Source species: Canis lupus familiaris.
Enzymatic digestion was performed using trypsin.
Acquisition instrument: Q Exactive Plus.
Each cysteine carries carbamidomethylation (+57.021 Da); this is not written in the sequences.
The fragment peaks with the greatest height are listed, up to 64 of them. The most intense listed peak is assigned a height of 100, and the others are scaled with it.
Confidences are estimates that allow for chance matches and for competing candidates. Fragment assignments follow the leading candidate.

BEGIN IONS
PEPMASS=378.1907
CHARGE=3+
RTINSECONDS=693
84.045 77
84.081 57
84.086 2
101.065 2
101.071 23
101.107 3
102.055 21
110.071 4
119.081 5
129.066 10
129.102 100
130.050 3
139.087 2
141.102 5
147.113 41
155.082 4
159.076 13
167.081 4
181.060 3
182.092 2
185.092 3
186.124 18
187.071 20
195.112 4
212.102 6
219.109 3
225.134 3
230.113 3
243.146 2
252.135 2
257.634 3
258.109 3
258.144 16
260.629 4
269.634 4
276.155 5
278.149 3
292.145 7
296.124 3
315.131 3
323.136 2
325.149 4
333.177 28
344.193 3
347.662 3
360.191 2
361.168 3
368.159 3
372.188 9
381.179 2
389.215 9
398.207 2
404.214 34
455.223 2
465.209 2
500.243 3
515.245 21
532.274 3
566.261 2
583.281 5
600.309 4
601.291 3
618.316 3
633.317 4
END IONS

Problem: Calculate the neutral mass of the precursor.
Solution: Mass (neutral) 1131.550 Da, computed as (m/z − 1.00728) × 3.

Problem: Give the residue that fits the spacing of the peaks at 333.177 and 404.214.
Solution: gap=71.037; residue=alanine (A); residue mass=71.037

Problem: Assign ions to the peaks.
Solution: y1 147.113, y2 276.155, y3 333.177, y4 404.214, y5 532.274, y6 633.317, b2 186.124, b3 243.146, b4 372.188, b5 500.243, b6 601.291, y1-18 129.102, y2-18 258.144, y5-17 515.245, y5-18(2+) 257.634, b3-18 225.134, b6-18 583.281, b6-18(2+) 292.145, a4 344.193, internal AGE 258.109, internal GEQ 315.131, imm. E-18 84.045, imm. K-17 84.081, imm. Q 101.071, imm. K 101.107, imm. E 102.055

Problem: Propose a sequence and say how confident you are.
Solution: GKGEQTQAGEK
Estimated confidence: 99%

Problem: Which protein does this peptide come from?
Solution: Laminin subunit alpha-4 (A0A8C0RCM6), residues 1407 to 1417; the same sequence is also encoded elsewhere (other genes: 8).

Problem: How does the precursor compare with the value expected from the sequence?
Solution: Computed m/z 378.1913, giving -1.5 ppm error.